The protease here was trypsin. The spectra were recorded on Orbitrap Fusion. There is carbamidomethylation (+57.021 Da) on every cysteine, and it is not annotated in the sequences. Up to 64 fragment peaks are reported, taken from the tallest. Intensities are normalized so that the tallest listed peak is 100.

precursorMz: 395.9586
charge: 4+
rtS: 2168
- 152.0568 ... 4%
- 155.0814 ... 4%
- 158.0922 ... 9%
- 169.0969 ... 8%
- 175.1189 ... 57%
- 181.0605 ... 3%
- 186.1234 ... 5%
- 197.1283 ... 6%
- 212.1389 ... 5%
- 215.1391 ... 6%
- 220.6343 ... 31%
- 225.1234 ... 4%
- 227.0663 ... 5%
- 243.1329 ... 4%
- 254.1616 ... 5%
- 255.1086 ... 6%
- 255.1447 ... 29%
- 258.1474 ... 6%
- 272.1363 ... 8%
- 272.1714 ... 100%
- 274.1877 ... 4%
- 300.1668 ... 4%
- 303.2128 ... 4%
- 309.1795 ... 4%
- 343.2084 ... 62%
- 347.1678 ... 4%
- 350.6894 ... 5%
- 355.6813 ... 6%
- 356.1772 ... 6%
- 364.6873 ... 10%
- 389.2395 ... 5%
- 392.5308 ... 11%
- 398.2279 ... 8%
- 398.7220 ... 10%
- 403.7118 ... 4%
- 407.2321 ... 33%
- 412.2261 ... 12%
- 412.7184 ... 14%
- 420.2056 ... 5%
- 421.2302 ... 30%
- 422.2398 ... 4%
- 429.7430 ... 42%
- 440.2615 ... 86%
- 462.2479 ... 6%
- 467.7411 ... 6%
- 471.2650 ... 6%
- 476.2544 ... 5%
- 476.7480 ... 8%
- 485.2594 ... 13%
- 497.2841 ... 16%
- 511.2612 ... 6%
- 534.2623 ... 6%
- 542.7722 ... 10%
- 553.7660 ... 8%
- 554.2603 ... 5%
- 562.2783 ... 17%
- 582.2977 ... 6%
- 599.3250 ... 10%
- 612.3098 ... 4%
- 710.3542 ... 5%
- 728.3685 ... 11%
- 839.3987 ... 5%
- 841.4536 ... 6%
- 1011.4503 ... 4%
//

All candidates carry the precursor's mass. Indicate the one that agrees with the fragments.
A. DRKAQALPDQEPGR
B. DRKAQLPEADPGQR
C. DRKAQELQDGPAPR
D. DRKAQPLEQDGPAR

Select C (DRKAQELQDGPAPR).

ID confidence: 99%
Interpreted peaks: 155.0814: GP internal, 158.0922: y1-NH3, 169.0969: PA internal, 175.1189: y1, 215.1391: EL-CO internal, 220.6343: y4(2+), 225.1234: EL-H2O internal, 243.1329: EL internal, 254.1616: y2-H2O, 255.1086: b2-NH3, 255.1447: y2-NH3, 272.1363: b2, 272.1714: y2, 300.1668: b5(2+), 343.2084: y3, 355.6813: b6-H2O(2+), 356.1772: b6-NH3(2+), 364.6873: b6(2+), 412.2261: b7-H2O(2+), 412.7184: b7-NH3(2+), 421.2302: b7(2+), 440.2615: y4, 471.2650: b4, 476.2544: b8-H2O(2+), 476.7480: b8-NH3(2+), 485.2594: b8(2+), 497.2841: y5, 534.2623: b9-NH3(2+), 542.7722: b9(2+), 562.2783: b10-H2O(2+), 582.2977: b5-NH3, 599.3250: b5, 612.3098: y6, 710.3542: b6-H2O, 728.3685: b6, 841.4536: b7